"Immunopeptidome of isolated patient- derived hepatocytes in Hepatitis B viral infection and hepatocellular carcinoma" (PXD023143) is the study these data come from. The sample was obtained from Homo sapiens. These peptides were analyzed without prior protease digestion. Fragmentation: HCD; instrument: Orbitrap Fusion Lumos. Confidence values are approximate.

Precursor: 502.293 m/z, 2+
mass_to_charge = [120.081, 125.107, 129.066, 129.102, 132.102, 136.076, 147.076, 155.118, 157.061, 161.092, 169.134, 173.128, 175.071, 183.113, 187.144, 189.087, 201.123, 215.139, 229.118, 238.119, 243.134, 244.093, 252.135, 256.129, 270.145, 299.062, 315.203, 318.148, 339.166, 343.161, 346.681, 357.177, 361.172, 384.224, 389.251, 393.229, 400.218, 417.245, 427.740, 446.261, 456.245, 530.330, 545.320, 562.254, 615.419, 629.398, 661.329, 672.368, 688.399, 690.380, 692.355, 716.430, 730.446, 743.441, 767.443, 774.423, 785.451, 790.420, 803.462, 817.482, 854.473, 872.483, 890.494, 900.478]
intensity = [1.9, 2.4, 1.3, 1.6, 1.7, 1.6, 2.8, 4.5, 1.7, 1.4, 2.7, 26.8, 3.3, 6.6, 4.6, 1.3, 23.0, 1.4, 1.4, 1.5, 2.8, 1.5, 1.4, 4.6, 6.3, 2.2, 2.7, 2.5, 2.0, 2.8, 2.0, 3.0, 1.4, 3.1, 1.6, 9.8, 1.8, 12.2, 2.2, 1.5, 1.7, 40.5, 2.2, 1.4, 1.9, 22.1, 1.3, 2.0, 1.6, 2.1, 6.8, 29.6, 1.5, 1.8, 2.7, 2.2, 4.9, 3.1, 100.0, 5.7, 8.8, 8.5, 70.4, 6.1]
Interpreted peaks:
  132.10 y1
  417.25 y3
  530.33 y4
  629.40 y5
  315.20 y5^2
  716.43 y6
  803.46 y7
  890.49 y8
  201.12 b2
  743.44 b7
  872.48 b8
  243.13 y2-H2O
  400.22 y3-NH3
  785.45 y7-H2O
  393.23 y7-H2O^2
  183.11 b2-H2O
  270.15 b3-H2O
  357.18 b4-H2O
  456.25 b5-H2O
  854.47 b8-H2O
  427.74 b8-H2O^2
  173.13 a2
  147.08 int. SS-CO
  157.06 int. SS-H2O
  175.07 int. SS
  361.17 int. SSSV
Best hit: LSSSVIREL, near certain
Formula: C43H78N12O15
Calculated monoisotopic mass: 1002.5710 Da
Explained intensity: 81%
Backbone bonds with an ion: 8 of 8
Source protein: Neuroguidin (NGDN, Q8NEJ9)
Location: 201-209
Residues the ladder does not order: none